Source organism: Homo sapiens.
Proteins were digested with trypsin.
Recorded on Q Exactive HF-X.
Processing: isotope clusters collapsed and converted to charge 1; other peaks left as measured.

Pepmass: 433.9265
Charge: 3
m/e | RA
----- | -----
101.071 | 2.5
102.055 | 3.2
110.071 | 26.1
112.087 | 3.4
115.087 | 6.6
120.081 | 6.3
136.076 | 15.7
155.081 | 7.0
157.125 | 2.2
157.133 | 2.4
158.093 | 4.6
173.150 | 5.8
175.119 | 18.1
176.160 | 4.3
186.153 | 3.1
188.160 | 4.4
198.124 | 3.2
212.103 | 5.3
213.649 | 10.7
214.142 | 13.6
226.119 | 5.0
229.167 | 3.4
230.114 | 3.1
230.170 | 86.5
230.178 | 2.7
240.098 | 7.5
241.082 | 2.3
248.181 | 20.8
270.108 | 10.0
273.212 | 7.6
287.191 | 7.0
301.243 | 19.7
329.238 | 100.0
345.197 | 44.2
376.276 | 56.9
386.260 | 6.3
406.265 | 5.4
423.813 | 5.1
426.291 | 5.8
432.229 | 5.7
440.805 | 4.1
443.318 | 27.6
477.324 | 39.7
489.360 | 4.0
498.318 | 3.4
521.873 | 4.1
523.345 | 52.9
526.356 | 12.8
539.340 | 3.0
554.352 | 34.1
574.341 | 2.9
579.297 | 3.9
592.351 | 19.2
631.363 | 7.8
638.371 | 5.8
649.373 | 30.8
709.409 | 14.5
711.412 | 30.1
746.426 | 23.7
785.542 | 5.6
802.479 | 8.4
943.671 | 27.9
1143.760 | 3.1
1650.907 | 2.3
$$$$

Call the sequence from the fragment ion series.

The precursor ion (m/z 433.9265, charge 3+) has a neutral mass of 1298.758 Da.

y-ion ladder, read starting at the C-terminus, from H2O plus a proton (19.018):
y1 376.276: +357.258 = K(+229.16)
y2 477.324: +101.048 = T
y3 592.351: +115.027 = perhaps D
y4 649.373: +57.022 = G
y5 746.426: +97.053 = P
Remaining mass between the last y ion and MH+: 553.34 = a gap, left open

b series, read from the N-terminus, beginning at a proton (1.007):
b1 329.238: +328.231 = V with the terminal +229.16
b2 426.291: +97.053 = P
b3 554.352: +128.061 = Q

That gives [+229.1629]-VPQPG<gap 115.027>TK[+229.1629]; these steps do not settle the rest.

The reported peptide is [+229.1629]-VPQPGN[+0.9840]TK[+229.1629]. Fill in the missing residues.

115.027 = N[+0.9840] (calculated 115.027)
Whole peptide: calculated 1298.760 Da, measured 1298.758.

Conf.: 98%
Ion assignments: y1 at 376.276, y2 at 477.324, y3 at 592.351, y4 at 649.373, y5 at 746.426, b1 at 329.238, b2 at 426.291, b3 at 554.352, y3-H2O at 574.341, y4-H2O at 631.363, a1 at 301.243, a3 at 526.356, internal-PGN[+0.9840] at 270.108, imm Q at 101.071, whole tag at 230.170